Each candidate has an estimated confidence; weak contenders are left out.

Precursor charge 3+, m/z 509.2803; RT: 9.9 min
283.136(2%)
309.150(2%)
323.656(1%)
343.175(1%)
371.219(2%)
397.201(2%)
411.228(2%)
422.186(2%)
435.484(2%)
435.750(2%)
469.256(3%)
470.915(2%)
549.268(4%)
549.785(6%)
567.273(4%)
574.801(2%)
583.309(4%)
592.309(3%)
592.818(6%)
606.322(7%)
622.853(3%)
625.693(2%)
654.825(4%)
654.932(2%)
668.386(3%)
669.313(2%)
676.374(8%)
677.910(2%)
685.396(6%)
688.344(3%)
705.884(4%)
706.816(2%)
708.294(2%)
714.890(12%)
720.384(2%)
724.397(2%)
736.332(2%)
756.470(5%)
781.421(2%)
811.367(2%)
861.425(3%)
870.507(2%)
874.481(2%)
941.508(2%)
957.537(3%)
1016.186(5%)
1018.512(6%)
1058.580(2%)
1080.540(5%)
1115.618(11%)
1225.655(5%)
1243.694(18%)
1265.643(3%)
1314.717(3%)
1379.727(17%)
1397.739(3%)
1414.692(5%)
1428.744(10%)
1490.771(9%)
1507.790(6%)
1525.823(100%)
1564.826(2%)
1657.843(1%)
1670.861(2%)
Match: PGQKGTSNATRIPAK (prob. 99%)
Error: -11.9 ppm; Explained intensity: 56%; Residues the ladder does not order: G2-Q3, A9-R11, P13-A14
Peak annotations: 283.136 -> b3, 411.228 -> b4, 435.750 -> y8^2+, 549.785 -> b11^2+, 606.322 -> b12^2+, 705.884 -> y14-18^2+, 714.890 -> y14^2+, 756.470 -> y7, 870.507 -> y8, 957.537 -> y9, 1058.580 -> y10, 1080.540 -> b11-18, 1115.618 -> y11, 1243.694 -> y12, 1379.727 -> b14, 1525.823 -> parent

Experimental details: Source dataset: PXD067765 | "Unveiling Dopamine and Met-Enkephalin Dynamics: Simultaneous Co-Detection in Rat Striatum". Material from Rattus norvegicus was analysed. Fast-scan cyclic voltammetry at carbon microelectrodes was used to co-detect dopamine and met-enkephalin release in rat striatal slices under electrical stimulation of varying parameters. Peptides released from slices were captured on C18 microbeads and analysed by mass spectrometry to validate the enkephalin signals. Sample conditions: material: striatal slice releasate; extract: C18 microbead capture. Digestion: none; peptides measured without protease treatment. Spectrometer: timsTOF Pro 2.